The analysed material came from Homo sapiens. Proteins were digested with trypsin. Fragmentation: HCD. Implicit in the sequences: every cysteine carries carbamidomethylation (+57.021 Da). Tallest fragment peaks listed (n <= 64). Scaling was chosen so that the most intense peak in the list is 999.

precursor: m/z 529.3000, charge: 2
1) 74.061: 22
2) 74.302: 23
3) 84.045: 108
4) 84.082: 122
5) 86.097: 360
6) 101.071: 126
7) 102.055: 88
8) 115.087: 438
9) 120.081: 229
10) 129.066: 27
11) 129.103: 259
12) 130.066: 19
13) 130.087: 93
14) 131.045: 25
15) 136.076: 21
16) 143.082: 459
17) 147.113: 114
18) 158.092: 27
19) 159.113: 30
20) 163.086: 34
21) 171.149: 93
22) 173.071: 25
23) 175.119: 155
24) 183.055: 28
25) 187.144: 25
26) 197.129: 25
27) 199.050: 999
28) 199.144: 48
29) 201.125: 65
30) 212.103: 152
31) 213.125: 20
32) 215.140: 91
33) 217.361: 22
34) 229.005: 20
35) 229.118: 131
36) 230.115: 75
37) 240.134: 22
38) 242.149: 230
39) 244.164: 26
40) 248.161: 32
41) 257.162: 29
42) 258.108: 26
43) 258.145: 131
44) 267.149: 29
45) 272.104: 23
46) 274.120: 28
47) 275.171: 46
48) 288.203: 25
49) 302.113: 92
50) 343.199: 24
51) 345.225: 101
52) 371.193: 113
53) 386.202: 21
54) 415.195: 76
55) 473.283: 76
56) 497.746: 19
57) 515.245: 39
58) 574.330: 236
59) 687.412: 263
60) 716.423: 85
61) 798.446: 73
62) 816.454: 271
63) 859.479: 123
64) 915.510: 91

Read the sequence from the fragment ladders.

The 2+ precursor ion, m/z 529.3000, has neutral mass 1056.585 Da.

y ladder, starting at 19.018 for water plus a proton, read from the C-terminus:
y1 175.119: +156.101 = R
y2 288.203: +113.084 = L/I
y3 345.225: +57.022 = G
y4 473.283: +128.058 = Q
y5 574.330: +101.047 = T
y6 687.412: +113.082 = L/I
y7 816.454: +129.042 = E
y8 915.510: +99.056 = V
Delta (MH+ - last y): 142.08 = a mass that would fit A + A

For the b series, read from the N-terminus and start from a proton (1.007):
b 143.082: +142.075 = a mass that would fit A + A
b 242.149: +99.067 = V
b 371.193: +129.044 = E

Partial sequence: (142.075 Da)VELTQGLR. Read L as L or I.

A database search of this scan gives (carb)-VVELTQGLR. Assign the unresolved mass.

The gap of 142.075 is (carb)-V, calculated 142.074.
Peptide mass: 1056.593 Da (calculated).

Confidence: 0.90
Peak assignments: 175.119 y1 +R | 288.203 y2 +L | 345.225 y3 +G | 473.283 y4 +Q | 574.330 y5 +T | 687.412 y6 +L | 816.454 y7 +E | 915.510 y8 +V | 143.082 b1 +(carb)-V | 242.149 b2 +V | 371.193 b3 +E | 158.092 y1-NH3 | 798.446 y7-H2O | 115.087 a1 | 343.199 a3 | 187.144 internal LT-CO | 197.129 internal LT-H2O | 201.125 internal VE-CO | 212.103 internal TQ-H2O | 215.140 internal LT | 229.118 internal VE | 230.115 internal TQ | 74.061 imm(T) | 84.045 imm(E-H2O) | 86.097 imm(L/I) | 101.071 imm(Q) | 102.055 imm(E)